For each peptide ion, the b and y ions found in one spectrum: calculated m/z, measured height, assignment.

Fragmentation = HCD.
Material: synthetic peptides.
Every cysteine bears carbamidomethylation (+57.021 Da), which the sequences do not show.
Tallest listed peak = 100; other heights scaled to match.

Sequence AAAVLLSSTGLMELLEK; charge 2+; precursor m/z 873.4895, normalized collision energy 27
> m/z: 143.081 | I: 3 b2+
> m/z: 147.113 | I: 10 y1+
> m/z: 214.119 | I: 39 b3+
> m/z: 276.155 | I: 4 y2+
> m/z: 313.187 | I: 42 b4+
> m/z: 389.239 | I: 4 y3+
> m/z: 426.271 | I: 47 b5+
> m/z: 502.324 | I: 13 y4+
> m/z: 539.355 | I: 24 b6+
> m/z: 626.387 | I: 9 b7+
> m/z: 631.366 | I: 9 y5+
> m/z: 762.407 | I: 11 y6+
> m/z: 875.491 | I: 8 y7+
> m/z: 932.512 | I: 39 y8+
> m/z: 1033.560 | I: 33 y9+
> m/z: 1120.592 | I: 40 y10+
> m/z: 1207.624 | I: 100 y11+
> m/z: 1320.708 | I: 53 y12+
> m/z: 1433.792 | I: 40 y13+

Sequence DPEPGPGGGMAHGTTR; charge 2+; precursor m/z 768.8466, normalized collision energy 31
> m/z: 175.119 | I: 5 y1+
> m/z: 213.087 | I: 7 b2+
> m/z: 342.130 | I: 8 b3+
> m/z: 434.236 | I: 5 y4+
> m/z: 496.204 | I: 2 b5+
> m/z: 521.248 | I: 25 y11++
> m/z: 549.759 | I: 15 y12++
> m/z: 571.295 | I: 4 y5+
> m/z: 598.285 | I: 100 y13++
> m/z: 642.332 | I: 4 y6+
> m/z: 662.807 | I: 1 y14++
> m/z: 711.333 | I: 9 y15++
> m/z: 773.372 | I: 1 y7+
> m/z: 830.394 | I: 3 y8+
> m/z: 887.415 | I: 4 y9+
> m/z: 944.437 | I: 3 y10+
> m/z: 1041.489 | I: 10 y11+
> m/z: 1098.511 | I: 7 y12+
> m/z: 1195.564 | I: 21 y13+

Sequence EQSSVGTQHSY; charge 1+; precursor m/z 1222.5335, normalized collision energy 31
> m/z: 258.108 | I: 9 b2+
> m/z: 269.113 | I: 7 y2+
> m/z: 406.172 | I: 100 y3+
> m/z: 432.173 | I: 5 b4+
> m/z: 534.231 | I: 26 y4+
> m/z: 588.262 | I: 5 b6+
> m/z: 635.278 | I: 19 y5+
> m/z: 689.310 | I: 8 b7+
> m/z: 692.300 | I: 76 y6+
> m/z: 791.368 | I: 30 y7+
> m/z: 817.369 | I: 11 b8+
> m/z: 878.400 | I: 17 y8+
> m/z: 954.428 | I: 46 b9+
> m/z: 965.432 | I: 25 y9+
> m/z: 1041.460 | I: 33 b10+

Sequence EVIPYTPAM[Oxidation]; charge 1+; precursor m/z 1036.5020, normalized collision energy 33
> m/z: 166.053 | I: 12 y1+
> m/z: 229.118 | I: 9 b2+
> m/z: 237.090 | I: 12 y2+
> m/z: 334.143 | I: 100 y3+
> m/z: 435.191 | I: 23 y4+
> m/z: 695.307 | I: 23 y6+
> m/z: 808.391 | I: 2 y7+

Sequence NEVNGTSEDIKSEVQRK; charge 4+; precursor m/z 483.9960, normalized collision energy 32
> m/z: 147.113 | I: 9 y1+
> m/z: 216.140 | I: 1 y3++
> m/z: 244.093 | I: 50 b2+
> m/z: 265.674 | I: 10 y4++
> m/z: 303.214 | I: 5 y2+
> m/z: 329.870 | I: 13 y8+++
> m/z: 343.161 | I: 16 b3+
> m/z: 368.212 | I: 2 y9+++
> m/z: 373.711 | I: 11 y6++
> m/z: 411.226 | I: 1 y10+++
> m/z: 431.272 | I: 14 y3+
> m/z: 437.759 | I: 28 y7++
> m/z: 440.237 | I: 16 y11+++
> m/z: 473.919 | I: 2 y12+++
> m/z: 492.927 | I: 3 y13+++
> m/z: 494.301 | I: 44 y8++
> m/z: 530.341 | I: 15 y4+
> m/z: 530.941 | I: 2 y14+++
> m/z: 551.814 | I: 43 y9++
> m/z: 616.336 | I: 36 y10++
> m/z: 659.383 | I: 10 y5+
> m/z: 659.852 | I: 100 y11++
> m/z: 710.376 | I: 21 y12++
> m/z: 738.886 | I: 57 y13++
> m/z: 746.416 | I: 53 y6+
> m/z: 795.908 | I: 38 y14++
> m/z: 874.510 | I: 22 y7+
> m/z: 987.595 | I: 5 y8+
> m/z: 1102.621 | I: 3 y9+
> m/z: 1231.664 | I: 1 y10+
> m/z: 1318.696 | I: 2 y11+

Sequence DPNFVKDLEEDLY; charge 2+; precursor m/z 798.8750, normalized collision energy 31
> m/z: 182.081 | I: 74 y1+
> m/z: 213.087 | I: 24 b2+
> m/z: 295.165 | I: 55 y2+
> m/z: 327.130 | I: 48 b3+
> m/z: 408.698 | I: 1 b7++
> m/z: 410.192 | I: 3 y3+
> m/z: 465.240 | I: 3 b8++
> m/z: 474.198 | I: 75 b4+
> m/z: 512.745 | I: 1 y8++
> m/z: 529.761 | I: 15 b9++
> m/z: 539.235 | I: 2 y4+
> m/z: 573.267 | I: 57 b5+
> m/z: 594.283 | I: 39 b10++
> m/z: 651.796 | I: 98 b11++
> m/z: 701.362 | I: 10 b6+
> m/z: 708.338 | I: 6 b12++
> m/z: 781.361 | I: 3 y6+
> m/z: 816.389 | I: 15 b7+
> m/z: 929.473 | I: 24 b8+
> m/z: 1024.483 | I: 11 y8+
> m/z: 1058.515 | I: 23 b9+
> m/z: 1123.552 | I: 11 y9+
> m/z: 1187.558 | I: 35 b10+
> m/z: 1270.620 | I: 4 y10+
> m/z: 1302.585 | I: 100 b11+
> m/z: 1384.663 | I: 2 y11+
> m/z: 1415.669 | I: 8 b12+

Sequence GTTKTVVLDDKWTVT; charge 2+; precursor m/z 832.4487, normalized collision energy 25
> m/z: 120.066 | I: 4 y1+
> m/z: 159.076 | I: 2 b2+
> m/z: 219.134 | I: 9 y2+
> m/z: 388.219 | I: 11 b4+
> m/z: 489.267 | I: 14 b5+
> m/z: 506.261 | I: 7 y4+
> m/z: 588.335 | I: 30 b6+
> m/z: 634.356 | I: 10 y5+
> m/z: 672.862 | I: 23 b12++
> m/z: 687.404 | I: 48 b7+
> m/z: 702.890 | I: 5 y12++
> m/z: 723.385 | I: 49 b13++
> m/z: 749.383 | I: 14 y6+
> m/z: 753.414 | I: 6 y13++
> m/z: 772.920 | I: 100 b14++
> m/z: 800.488 | I: 35 b8+
> m/z: 864.410 | I: 16 y7+
> m/z: 915.515 | I: 16 b9+
> m/z: 977.494 | I: 21 y8+
> m/z: 1030.542 | I: 15 b10+
> m/z: 1076.562 | I: 22 y9+
> m/z: 1158.636 | I: 17 b11+
> m/z: 1175.631 | I: 11 y10+
> m/z: 1276.678 | I: 16 y11+
> m/z: 1344.716 | I: 10 b12+
> m/z: 1445.763 | I: 5 b13+

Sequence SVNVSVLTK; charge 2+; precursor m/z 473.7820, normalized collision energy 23
> m/z: 147.113 | I: 1 y1+
> m/z: 187.108 | I: 33 b2+
> m/z: 248.160 | I: 3 y2+
> m/z: 301.151 | I: 11 b3+
> m/z: 361.245 | I: 3 y3+
> m/z: 380.732 | I: 5 y7++
> m/z: 400.219 | I: 4 b4+
> m/z: 430.266 | I: 2 y8++
> m/z: 460.313 | I: 2 y4+
> m/z: 547.345 | I: 25 y5+
> m/z: 646.413 | I: 14 y6+
> m/z: 760.456 | I: 100 y7+

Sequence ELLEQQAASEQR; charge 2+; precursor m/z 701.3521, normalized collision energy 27
> m/z: 175.119 | I: 10 y1+
> m/z: 243.134 | I: 100 b2+
> m/z: 303.178 | I: 22 y2+
> m/z: 356.218 | I: 23 b3+
> m/z: 395.196 | I: 1 y7++
> m/z: 432.220 | I: 18 y3+
> m/z: 459.225 | I: 12 y8++
> m/z: 485.261 | I: 14 b4+
> m/z: 519.252 | I: 67 y4+
> m/z: 523.747 | I: 6 y9++
> m/z: 580.289 | I: 22 y10++
> m/z: 590.289 | I: 71 y5+
> m/z: 613.319 | I: 9 b5+
> m/z: 636.831 | I: 3 y11++
> m/z: 661.326 | I: 87 y6+
> m/z: 741.378 | I: 7 b6+
> m/z: 789.385 | I: 68 y7+
> m/z: 812.415 | I: 6 b7+
> m/z: 883.452 | I: 4 b8+
> m/z: 917.444 | I: 59 y8+
> m/z: 1046.486 | I: 51 y9+
> m/z: 1159.570 | I: 20 y10+

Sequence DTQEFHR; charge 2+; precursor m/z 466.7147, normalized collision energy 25
> m/z: 175.119 | I: 46 y1+
> m/z: 217.082 | I: 41 b2+
> m/z: 312.178 | I: 32 y2+
> m/z: 345.140 | I: 10 b3+
> m/z: 358.677 | I: 54 y5++
> m/z: 409.201 | I: 85 y6++
> m/z: 459.246 | I: 73 y3+
> m/z: 474.183 | I: 21 b4+
> m/z: 588.289 | I: 100 y4+
> m/z: 621.251 | I: 4 b5+
> m/z: 716.347 | I: 93 y5+
> m/z: 758.310 | I: 15 b6+